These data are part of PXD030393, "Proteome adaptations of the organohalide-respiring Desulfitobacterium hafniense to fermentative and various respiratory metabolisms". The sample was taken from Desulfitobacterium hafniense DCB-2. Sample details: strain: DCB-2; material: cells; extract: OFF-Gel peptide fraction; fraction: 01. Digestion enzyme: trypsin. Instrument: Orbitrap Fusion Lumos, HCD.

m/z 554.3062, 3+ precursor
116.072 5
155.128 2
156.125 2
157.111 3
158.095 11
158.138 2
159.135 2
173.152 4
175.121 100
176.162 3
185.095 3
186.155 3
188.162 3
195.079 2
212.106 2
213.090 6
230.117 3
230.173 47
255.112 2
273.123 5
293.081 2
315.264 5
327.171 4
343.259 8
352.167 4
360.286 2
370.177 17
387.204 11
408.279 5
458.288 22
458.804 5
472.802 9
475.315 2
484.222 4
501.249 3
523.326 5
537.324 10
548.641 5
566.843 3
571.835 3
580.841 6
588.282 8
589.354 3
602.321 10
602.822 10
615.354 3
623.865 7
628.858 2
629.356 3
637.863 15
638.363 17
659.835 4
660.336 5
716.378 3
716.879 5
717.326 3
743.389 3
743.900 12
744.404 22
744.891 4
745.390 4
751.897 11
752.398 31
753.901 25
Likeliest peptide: (+229.16)-IDK(+229.16)EESNPDR
Reliability: 99%
Mods: a TMT 6/10/11-plex tag on the N-terminus and a TMT 6/10/11-plex tag on K3
Theoretical neutral mass: 1659.8834 Da
Precursor error: +8.1 ppm
Matched intensity: 67%
Bonds covered: 8 of 9
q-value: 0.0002
Measured neutral mass: 1659.897 Da
Ion assignments: {"157.11": "y1-H2O", "158.10": "y1-NH3", "175.12": "y1", "185.10": "internal PD-CO", "212.11": "internal NP", "213.09": "internal PD", "230.17": "tag ion", "273.12": "y2-NH3", "315.26": "a1", "343.26": "b1", "370.18": "y3-NH3", "387.20": "y3", "408.28": "b3++", "458.29": "b2", "472.80": "b4++", "484.22": "y4-NH3", "501.25": "y4", "537.32": "b5++", "571.84": "b6-H2O++", "580.84": "b6++", "588.28": "y5", "602.32": "y8++", "602.82": "y8++ isotope", "628.86": "b7-H2O++", "629.36": "b7-NH3++", "637.86": "b7++", "638.36": "b7++ isotope", "659.84": "y9++", "660.34": "y9++ isotope", "717.33": "y6", "743.90": "b9++"}